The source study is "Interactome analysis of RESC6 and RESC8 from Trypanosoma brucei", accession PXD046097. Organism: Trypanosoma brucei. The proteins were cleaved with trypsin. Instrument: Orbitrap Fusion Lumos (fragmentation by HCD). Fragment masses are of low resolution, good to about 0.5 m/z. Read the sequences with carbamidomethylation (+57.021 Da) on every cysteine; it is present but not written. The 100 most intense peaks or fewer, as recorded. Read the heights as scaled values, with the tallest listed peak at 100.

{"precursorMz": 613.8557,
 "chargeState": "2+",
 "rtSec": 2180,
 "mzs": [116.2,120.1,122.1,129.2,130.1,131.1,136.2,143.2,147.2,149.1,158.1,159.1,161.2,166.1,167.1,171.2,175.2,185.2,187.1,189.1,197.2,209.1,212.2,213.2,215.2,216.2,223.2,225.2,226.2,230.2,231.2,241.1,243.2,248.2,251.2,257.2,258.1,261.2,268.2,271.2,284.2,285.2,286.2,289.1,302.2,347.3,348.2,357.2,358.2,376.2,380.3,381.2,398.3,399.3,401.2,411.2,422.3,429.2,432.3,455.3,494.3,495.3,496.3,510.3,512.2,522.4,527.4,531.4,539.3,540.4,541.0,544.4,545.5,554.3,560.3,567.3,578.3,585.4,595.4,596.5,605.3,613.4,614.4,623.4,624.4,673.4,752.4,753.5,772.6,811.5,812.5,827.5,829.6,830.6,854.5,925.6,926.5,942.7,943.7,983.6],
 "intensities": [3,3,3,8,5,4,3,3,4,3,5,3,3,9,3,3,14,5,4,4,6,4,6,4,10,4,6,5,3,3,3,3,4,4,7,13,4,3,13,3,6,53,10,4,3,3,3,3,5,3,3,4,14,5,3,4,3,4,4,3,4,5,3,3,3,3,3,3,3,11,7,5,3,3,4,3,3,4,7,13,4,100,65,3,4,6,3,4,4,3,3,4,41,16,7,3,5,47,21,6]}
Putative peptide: FHLGVEQLKR, probability 0.99
Calculated monoisotopic mass: 1225.6931 Da; Mass error: +3.0 ppm; Bonds covered: 7 of 9; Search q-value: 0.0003; Source protein: Uncharacterized protein (25N14.160, Q586K1); Position in protein: 771-780; Taxon: Trypanosoma brucei
Interpreted peaks:
m/z 158.1: y1-NH3
m/z 175.2: y1
m/z 257.2: a2
m/z 285.2: b2
m/z 380.3: b3-H2O
m/z 398.3: b3
m/z 455.3: b4
m/z 527.4: y4-NH3
m/z 540.4: y9++
m/z 544.4: y4
m/z 554.3: b5
m/z 673.4: y5
m/z 772.6: y6
m/z 812.5: y7-NH3
m/z 829.6: y7
m/z 830.6: y7 M+1
m/z 925.6: y8-NH3
m/z 942.7: y8
m/z 943.7: y8 M+1